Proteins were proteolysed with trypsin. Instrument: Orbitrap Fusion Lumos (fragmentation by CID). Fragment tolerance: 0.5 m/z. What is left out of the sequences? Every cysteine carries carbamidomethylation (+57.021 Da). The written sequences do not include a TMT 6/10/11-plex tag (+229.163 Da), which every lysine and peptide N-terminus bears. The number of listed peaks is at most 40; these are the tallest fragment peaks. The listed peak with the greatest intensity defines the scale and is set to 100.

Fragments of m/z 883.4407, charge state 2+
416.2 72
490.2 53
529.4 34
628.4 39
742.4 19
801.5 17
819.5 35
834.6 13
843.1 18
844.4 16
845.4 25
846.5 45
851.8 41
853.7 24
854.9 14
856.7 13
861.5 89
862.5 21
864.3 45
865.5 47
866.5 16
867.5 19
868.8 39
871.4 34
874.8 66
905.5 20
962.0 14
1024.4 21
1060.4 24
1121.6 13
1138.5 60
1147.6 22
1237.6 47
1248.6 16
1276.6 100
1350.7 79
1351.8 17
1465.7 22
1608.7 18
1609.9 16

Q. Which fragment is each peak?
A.
b9	1276.6
y7	861.5
y11	1350.7
b2	416.2
precursor-H2O²⁺	874.8
y9	1138.5
y4	490.2
y10	1237.6
b4	628.4
b3	529.4
b8	1147.6
y12	1465.7
y7 iso1	862.5
y8	1024.4
b6	905.5
b5	742.4
y11 iso1	1351.8
a9	1248.6
y7-NH3	844.4

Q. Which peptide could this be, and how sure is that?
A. ADIVNYNQEPMSR (confidence 0.99)

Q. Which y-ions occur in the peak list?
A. y4, y7, y8, y9, y10, y11 and y12.

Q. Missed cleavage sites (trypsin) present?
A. Count: 0.

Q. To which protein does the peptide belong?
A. Ras-related protein Rab-28 (RAB28, P51157), residues 196 to 208.